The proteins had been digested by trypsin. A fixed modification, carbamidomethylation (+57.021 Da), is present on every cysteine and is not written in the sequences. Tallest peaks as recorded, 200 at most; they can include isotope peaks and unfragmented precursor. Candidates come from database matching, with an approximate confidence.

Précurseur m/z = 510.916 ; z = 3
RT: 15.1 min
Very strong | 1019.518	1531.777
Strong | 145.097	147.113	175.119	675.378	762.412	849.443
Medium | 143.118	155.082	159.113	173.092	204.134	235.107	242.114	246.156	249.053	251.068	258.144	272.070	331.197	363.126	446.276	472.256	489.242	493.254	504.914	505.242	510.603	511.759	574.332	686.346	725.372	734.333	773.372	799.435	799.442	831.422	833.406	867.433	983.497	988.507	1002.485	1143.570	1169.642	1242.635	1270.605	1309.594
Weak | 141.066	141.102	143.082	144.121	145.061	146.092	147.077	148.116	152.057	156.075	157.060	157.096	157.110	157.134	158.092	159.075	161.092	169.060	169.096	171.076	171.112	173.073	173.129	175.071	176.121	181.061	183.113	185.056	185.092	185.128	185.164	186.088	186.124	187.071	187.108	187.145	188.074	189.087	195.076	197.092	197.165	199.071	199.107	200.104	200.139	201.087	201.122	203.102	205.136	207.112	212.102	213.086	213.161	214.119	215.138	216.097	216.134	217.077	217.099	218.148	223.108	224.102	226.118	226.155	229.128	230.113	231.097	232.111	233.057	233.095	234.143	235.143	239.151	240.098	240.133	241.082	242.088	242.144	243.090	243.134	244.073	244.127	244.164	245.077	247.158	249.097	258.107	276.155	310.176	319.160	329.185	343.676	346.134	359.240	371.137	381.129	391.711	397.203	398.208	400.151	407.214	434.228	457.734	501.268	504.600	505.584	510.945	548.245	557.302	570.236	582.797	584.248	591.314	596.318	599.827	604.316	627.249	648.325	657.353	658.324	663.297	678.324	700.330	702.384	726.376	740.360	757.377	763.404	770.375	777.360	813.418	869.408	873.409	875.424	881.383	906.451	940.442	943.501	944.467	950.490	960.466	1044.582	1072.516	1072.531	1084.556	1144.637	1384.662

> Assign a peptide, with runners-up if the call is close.
QCVAEGSPQRVN[+0.9840]GK [98%]

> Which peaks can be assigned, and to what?
147.113  y1
799.442  y7
574.332  y5
1143.570  y11
204.134  y2
272.070  b2-NH3
504.914  precursor-H2O+++
1309.594  b12-H2O
472.256  y9++
1242.635  y12
943.501  y9
187.108  y2-NH3
1072.531  y10
319.160  y3
371.137  b3-NH3
702.384  y6
548.245  b10-H2O++
1384.662  y13-H2O
391.711  y7-NH3++
557.302  y5-NH3
570.236  b5-H2O
627.249  b6-H2O
205.136  y2 M+1
148.116  y1 M+1
186.124  y2-H2O